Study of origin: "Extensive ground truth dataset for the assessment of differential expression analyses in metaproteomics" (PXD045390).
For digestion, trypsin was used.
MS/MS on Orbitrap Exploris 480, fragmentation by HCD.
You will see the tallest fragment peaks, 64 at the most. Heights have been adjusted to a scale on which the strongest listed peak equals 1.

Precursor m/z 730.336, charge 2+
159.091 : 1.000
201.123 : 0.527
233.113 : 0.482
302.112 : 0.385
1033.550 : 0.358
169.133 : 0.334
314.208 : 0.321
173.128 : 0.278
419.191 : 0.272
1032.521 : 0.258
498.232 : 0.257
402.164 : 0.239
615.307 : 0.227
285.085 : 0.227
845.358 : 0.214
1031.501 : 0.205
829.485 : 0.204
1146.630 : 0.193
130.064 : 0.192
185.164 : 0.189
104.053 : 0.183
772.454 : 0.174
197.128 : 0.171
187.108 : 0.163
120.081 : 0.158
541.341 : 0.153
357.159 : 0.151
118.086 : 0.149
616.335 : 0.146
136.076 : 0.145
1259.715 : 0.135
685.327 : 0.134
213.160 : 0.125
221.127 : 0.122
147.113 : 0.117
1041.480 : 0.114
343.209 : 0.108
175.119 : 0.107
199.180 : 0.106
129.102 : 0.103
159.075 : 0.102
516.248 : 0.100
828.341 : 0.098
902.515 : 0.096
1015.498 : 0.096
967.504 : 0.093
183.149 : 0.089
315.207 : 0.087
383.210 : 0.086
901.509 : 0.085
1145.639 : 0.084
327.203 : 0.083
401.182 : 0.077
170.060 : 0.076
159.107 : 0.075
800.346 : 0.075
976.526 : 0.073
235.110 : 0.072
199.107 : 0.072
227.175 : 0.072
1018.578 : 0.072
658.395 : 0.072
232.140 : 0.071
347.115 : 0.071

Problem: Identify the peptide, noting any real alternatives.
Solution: LVNGDWC(+57.02)PVWDV, firm, 99%

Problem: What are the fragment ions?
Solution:
* 159.091 = imm. W
* 233.113 = y2
* 419.191 = y3
* 498.232 = internal-PVWD
* 615.307 = y5
* 845.358 = b7
* 185.164 = a2
* 357.159 = internal-C(+57.02)PV
* 118.086 = y1
* 685.327 = b6
* 213.160 = b2
* 1041.480 = b9
* 828.341 = b7-17
* 383.210 = internal-PVW
* 327.203 = b3
* 401.182 = y3-18

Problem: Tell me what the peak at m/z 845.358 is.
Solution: It is b7 at m/z 845.358: the first 7 residues (LVNGDWC), charge 1+.

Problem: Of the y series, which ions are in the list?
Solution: y1, y2, y3 and y5.

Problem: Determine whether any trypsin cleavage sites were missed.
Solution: No missed cleavages.

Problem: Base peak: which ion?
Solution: The signal at m/z 159.091 is annotated imm. W: the immonium ion of tryptophan.